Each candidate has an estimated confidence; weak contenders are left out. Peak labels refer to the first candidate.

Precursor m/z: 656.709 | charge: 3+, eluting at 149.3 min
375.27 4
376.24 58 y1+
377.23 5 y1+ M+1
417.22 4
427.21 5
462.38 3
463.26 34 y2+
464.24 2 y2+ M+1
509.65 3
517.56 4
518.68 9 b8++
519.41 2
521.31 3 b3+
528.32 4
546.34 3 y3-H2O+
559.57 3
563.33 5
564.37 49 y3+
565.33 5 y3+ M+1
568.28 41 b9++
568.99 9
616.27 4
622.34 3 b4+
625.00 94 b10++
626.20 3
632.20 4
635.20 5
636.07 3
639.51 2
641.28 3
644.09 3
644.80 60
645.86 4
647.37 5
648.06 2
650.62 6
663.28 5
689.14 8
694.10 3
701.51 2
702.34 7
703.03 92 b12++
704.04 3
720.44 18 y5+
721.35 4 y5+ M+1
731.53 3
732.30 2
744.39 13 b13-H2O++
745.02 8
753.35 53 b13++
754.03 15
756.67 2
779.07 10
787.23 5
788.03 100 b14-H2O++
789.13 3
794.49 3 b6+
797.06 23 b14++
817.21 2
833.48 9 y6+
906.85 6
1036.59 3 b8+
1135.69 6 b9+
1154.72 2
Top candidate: (tmt)-SGFTTANQVLGVTSK(tmt)
Certainty: 99%
Modified residues: a TMT 6/10/11-plex tag on the N-terminus and a TMT 6/10/11-plex tag on K15
Molecular formula: C81[13C]8H148N20[15N]2O27
Intensity explained: 73%
Protein's organism: Rattus norvegicus
Order not shown by the fragments: S1-F3, T5-A6, N7-Q8, G11-V12

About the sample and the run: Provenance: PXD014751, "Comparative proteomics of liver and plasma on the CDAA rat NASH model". The sample derives from Rattus norvegicus. Experimental condition: strain: Han Wistar (RjHan:WI); time: 12 weeks on diet; diet: CDAA and CSAA animals mixed in one TMT plex. Protease: trypsin. Which instrument and fragmentation? Orbitrap Fusion Lumos and CID. Expect fragment mass errors of up to 0.5 m/z.